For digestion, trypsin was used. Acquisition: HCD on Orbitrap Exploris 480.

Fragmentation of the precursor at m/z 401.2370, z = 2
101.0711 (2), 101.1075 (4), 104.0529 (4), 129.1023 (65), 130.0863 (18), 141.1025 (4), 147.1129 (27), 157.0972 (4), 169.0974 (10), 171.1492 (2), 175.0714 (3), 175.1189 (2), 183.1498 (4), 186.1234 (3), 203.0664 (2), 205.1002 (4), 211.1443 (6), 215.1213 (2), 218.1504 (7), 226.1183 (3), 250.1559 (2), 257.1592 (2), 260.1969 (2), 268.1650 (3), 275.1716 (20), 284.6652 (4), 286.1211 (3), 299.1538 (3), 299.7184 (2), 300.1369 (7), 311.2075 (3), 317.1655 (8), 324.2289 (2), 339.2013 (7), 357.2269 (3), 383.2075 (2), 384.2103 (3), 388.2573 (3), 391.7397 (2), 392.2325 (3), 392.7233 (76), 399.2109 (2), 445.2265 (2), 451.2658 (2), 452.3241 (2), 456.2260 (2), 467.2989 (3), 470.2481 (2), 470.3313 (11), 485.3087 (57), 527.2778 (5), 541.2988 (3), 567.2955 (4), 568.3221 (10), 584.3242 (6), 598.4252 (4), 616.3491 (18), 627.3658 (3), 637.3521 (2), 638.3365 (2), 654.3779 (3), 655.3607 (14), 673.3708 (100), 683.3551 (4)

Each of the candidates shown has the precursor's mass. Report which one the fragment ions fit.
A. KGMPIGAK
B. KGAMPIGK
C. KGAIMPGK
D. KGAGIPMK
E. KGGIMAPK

Candidate A, KGMPIGAK. b and y ions matched to peaks: 11 for A, 6 for B, 6 for C, 6 for D and 5 for E.

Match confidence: 99%
Annotated peaks: 673.3708 [y7], 392.7233 [precursor-NH3^2+], 129.1023 [y1-H2O], 485.3087 [y5], 147.1129 [y1], 275.1716 [y3], 130.0863 [y1-NH3], 616.3491 [y6], 655.3607 [b7], 169.0974 [b2-NH3], 317.1655 [b3], 339.2013 [internal-PIGA], 300.1369 [b3-NH3], 218.1504 [y2], 211.1443 [internal-PI], 584.3242 [b6], 104.0529 [immonium M], 567.2955 [b6-NH3], 183.1498 [internal-PI-CO], 101.1075 [a1], 388.2573 [y4], 268.1650 [internal-PIG], 299.1538 [b3-H2O], 392.2325 [precursor-H2O^2+], 627.3658 [a7], 186.1234 [b2], 286.1211 [internal-GMP], 638.3365 [b7-NH3], 637.3521 [b7-H2O], 257.1592 [y3-H2O]
Probably mixed in: SDKPLLK/2 at m/z 400.75, with 203.0664 [b2], 260.1969 [y2], 470.3313 [y4], 541.2988 [b5], 598.4252 [y5], 654.3779 [b6]